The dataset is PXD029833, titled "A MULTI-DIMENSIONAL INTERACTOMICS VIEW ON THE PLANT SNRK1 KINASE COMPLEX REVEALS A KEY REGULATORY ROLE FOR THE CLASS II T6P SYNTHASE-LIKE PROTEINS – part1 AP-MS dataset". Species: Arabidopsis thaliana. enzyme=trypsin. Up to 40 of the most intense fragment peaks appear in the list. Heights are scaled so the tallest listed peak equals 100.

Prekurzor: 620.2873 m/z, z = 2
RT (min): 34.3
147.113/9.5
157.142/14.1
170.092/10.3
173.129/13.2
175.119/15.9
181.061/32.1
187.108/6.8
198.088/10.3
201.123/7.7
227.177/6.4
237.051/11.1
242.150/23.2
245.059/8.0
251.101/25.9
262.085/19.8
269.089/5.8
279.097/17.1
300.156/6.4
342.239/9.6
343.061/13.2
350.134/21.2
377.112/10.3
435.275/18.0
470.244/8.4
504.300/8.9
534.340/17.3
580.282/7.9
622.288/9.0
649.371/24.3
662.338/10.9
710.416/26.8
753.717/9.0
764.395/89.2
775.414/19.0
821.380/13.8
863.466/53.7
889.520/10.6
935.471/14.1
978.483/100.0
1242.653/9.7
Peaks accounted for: y(1) +R at 175.119, y(3) +FL at 435.275, y(4) +V at 534.340, y(5) +D at 649.371, y(6) +D at 764.395, y(7) +V at 863.466, y(8) +D at 978.483, b(2) +NM[+15.9949] at 262.085, b(3) +D at 377.112, b(2)-64 at 198.088, b(2)-17 at 245.059
Match: NM[+15.9949]DVDDVFLR
Assignment confidence: very strong
Modified residues: oxidation on M2
Formula: C52H82N14O19S
Monoisotopic mass: 1238.5601 Da
Matched intensity: 49%
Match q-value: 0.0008
Order not fixed by the main ion series: N1-M2, F8-L9